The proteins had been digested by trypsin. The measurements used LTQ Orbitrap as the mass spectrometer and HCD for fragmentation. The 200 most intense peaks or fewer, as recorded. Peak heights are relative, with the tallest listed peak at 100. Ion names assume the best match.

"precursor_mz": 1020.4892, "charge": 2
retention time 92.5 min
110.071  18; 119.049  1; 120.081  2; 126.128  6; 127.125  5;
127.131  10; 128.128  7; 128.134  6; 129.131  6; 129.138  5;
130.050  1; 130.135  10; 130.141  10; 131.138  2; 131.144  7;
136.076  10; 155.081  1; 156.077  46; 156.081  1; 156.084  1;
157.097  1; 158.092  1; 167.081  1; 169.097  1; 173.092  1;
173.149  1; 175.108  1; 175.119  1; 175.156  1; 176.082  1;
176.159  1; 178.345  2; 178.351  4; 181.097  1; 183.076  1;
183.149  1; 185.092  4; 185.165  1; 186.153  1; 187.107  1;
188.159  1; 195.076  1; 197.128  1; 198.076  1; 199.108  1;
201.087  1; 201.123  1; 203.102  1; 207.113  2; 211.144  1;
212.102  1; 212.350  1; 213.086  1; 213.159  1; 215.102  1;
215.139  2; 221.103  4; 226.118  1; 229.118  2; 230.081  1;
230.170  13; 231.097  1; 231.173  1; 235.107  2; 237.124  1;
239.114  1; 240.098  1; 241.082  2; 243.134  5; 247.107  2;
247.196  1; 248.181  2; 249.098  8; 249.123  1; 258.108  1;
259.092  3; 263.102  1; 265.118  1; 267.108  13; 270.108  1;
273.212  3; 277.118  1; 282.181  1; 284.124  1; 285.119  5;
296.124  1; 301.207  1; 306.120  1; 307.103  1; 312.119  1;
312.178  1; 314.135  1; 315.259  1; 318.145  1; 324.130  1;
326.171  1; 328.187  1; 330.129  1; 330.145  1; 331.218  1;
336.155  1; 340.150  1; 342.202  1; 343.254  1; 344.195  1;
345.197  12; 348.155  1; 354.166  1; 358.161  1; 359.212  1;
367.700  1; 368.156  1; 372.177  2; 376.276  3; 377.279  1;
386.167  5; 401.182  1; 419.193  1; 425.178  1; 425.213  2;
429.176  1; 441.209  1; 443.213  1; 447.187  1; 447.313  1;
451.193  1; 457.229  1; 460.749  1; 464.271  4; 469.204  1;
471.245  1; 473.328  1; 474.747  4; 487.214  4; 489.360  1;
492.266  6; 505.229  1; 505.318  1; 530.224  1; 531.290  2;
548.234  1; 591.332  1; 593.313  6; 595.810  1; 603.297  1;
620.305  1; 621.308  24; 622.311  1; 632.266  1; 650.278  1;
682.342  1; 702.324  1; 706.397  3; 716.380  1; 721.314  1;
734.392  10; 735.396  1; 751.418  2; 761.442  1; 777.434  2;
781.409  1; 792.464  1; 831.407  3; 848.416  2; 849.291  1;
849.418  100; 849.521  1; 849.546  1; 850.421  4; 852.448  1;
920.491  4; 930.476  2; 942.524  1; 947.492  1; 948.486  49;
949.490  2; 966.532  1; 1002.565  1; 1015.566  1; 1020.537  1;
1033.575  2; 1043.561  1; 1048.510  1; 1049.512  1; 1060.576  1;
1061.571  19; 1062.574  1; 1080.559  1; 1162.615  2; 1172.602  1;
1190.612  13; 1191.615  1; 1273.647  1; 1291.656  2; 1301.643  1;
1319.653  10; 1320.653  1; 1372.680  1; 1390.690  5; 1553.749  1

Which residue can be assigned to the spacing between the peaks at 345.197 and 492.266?
Here the gap is 147.069, a match for phenylalanine (F) with its residue mass of 147.068.

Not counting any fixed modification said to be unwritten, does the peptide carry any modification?
Yes, the peptide carries a TMT 6/10/11-plex tag on the N-terminus.

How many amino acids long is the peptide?
Peptide length = 15 residues.

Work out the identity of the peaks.
849.418 b5
948.486 b6
156.077 y1
621.308 b3
1061.571 b7
110.071 immonium H
1190.612 b8
230.170 intact tag
267.108 y2-H2O
345.197 b1
130.141 reporter ion
1319.653 b9
130.135 reporter ion
127.131 reporter ion
734.392 b4
136.076 immonium Y
131.144 reporter ion
128.128 reporter ion
126.128 reporter ion
128.134 reporter ion
492.266 b2
593.313 a3
129.131 reporter ion
285.119 y2
127.125 reporter ion
243.134 int EL
386.167 y3
1390.690 b10
129.138 reporter ion
920.491 a6
464.271 a2
850.421 b5 M+1
185.092 int TT-H2O
487.214 y4
259.092 int EE
831.407 b5-H2O
706.397 a4
131.138 reporter ion
949.490 b6 M+1
372.177 int LEE
1033.575 a7
241.082 int EE-H2O
229.118 int LD
120.081 immonium F
247.107 int YT-H2O
1291.656 a9
207.113 int AY-CO
215.139 int EL-CO
1162.615 a8
235.107 int AY
930.476 b6-H2O
330.129 int EEA
231.097 int TE
277.118 int FE
213.086 int TE-H2O
312.119 int EEA-H2O
650.278 y5
265.118 int YT
203.102 int TT
201.087 int EA
1301.643 b9-H2O
368.156 y3-H2O
721.314 y6
328.187 int LDV
1043.561 b7-H2O
354.166 int LEE-H2O
1062.574 b7 M+1
318.145 int AYT-H2O
1191.615 b8 M+1
213.159 int VL
1320.653 b9 M+1
1172.602 b8-H2O
622.311 b3 M+1
457.229 int ELDV
505.229 int FELD
1372.680 b10-H2O
215.102 int DV
185.165 int VL-CO
237.124 int YT-CO
469.204 y4-H2O
632.266 y5-H2O
173.092 int EA-CO
187.107 int DV-CO
1553.749 b11
443.213 int LEEA
603.297 b3-H2O
358.161 int ELD
201.123 int LD-CO
231.173 intact tag M+1
342.202 int VLE
249.123 int FE-CO
175.108 int TT-CO
183.076 int EA-H2O
735.396 b4 M+1
471.245 int VLEE
716.380 b4-H2O
340.150 int ELD-H2O
336.155 int AYT

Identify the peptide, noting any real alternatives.
[TMT6plex]-DFELDVLEEAYTTEH, high, 99%